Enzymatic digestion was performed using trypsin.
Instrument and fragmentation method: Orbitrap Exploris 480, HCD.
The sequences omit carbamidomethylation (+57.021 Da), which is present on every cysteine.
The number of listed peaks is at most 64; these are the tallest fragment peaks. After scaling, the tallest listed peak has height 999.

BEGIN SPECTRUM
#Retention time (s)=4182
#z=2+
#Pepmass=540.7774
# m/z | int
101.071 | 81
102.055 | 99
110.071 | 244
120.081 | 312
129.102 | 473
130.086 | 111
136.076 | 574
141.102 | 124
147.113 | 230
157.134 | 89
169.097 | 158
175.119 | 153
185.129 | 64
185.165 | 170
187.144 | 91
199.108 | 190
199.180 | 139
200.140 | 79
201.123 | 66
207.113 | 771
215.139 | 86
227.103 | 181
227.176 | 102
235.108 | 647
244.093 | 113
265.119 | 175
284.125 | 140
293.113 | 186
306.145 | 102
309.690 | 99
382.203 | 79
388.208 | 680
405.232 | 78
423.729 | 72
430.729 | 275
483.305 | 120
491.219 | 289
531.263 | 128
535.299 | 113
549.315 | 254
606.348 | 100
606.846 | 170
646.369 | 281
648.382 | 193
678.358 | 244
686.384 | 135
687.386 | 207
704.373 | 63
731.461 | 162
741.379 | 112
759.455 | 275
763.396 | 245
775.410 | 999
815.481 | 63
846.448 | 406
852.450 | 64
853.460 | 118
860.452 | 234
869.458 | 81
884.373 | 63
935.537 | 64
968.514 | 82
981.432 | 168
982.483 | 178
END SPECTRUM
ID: SFAPEFINR (confidence 50%) or SFAPEFLNR (confidence 50%)
Fragment ions for the leading candidate:
ion	m/z
y1	175.119
y4	549.315
y5	678.358
y6	775.410
y6(2+)	388.208
y7	846.448
y7(2+)	423.729
b2	235.108
b3	306.145
a2	207.113
imm E	102.055
imm F	120.081